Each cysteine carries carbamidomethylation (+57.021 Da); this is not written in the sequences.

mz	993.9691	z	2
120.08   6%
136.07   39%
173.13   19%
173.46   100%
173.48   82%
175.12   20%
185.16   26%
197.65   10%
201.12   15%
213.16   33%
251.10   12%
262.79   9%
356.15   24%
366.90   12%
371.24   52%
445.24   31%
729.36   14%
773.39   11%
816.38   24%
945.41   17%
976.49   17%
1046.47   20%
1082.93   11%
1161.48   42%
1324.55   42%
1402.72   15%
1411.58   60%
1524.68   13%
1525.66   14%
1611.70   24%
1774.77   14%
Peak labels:
y12 1411.58
y3 371.24
y11 1324.55
y10 1161.48
Y immonium 136.07
b2 213.16
b4-H2O 445.24
a2 185.16
y7 816.38
y14 1611.70
y1 175.12
y9 1046.47
internal SL-CO 173.13
y8 945.41
internal SL 201.12
y15 1774.77
y6 729.36
y13 1524.68
Best candidate: LVYSLSYDTESQDDPVR (99%)
Theoretical neutral mass: 1985.9218 Da; Explained intensity: 61%; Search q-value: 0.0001; Protein's organism: Labeo rohita; Precursor neutral mass: 1985.924 Da

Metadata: The biological material was derived from Labeo rohita. The sample: material: intestine tissue; treatment: vehicle (PBS injection); time: 48 hours post infection. The digest was prepared with trypsin. The measurements used Orbitrap Fusion as the mass spectrometer and HCD for fragmentation.